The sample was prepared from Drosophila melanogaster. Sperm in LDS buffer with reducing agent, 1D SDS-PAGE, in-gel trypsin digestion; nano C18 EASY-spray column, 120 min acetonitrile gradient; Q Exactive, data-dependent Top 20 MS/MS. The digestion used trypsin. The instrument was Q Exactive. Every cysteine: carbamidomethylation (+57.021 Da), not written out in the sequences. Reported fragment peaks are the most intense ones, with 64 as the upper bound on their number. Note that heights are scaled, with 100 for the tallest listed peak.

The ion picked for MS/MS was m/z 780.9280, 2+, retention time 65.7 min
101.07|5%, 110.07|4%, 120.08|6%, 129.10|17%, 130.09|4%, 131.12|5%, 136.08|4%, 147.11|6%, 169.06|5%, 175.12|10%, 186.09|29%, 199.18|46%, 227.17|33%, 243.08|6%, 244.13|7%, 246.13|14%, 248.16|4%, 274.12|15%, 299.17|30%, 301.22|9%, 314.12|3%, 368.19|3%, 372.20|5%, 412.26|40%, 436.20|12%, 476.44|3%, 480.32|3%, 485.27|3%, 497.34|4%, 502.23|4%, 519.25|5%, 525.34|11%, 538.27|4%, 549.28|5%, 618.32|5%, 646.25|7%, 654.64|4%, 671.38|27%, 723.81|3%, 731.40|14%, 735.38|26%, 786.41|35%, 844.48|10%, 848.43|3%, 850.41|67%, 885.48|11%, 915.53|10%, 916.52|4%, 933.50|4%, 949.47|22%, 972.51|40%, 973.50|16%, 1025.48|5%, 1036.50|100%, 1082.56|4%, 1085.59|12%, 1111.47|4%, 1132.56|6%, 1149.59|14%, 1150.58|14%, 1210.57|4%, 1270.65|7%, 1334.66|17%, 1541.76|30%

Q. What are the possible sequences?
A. IIGQISVN(+0.98)SVIGGM(+15.99)R - almost certain, 99%

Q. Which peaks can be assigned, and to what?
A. 175.12 (y1), 436.20 (y4), 549.28 (y5), 735.38 (y7), 368.19 (y7++), 850.41 (y8), 949.47 (y9), 1036.50 (y10), 1149.59 (y11), 1334.66 (y13), 227.17 (b2), 412.26 (b4), 525.34 (b5), 372.20 (y4-CH4SO), 671.38 (y7-CH4SO), 786.41 (y8-CH4SO), 885.48 (y9-CH4SO), 972.51 (y10-CH4SO), 1085.59 (y11-CH4SO), 1132.56 (y11-NH3), 199.18 (a2), 497.34 (a5), 186.09 (int GQ), 299.17 (int IGQ), 101.07 (immonium Q)

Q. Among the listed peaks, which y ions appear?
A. y1, y4, y5, y7, y8, y9, y10, y11 and y13.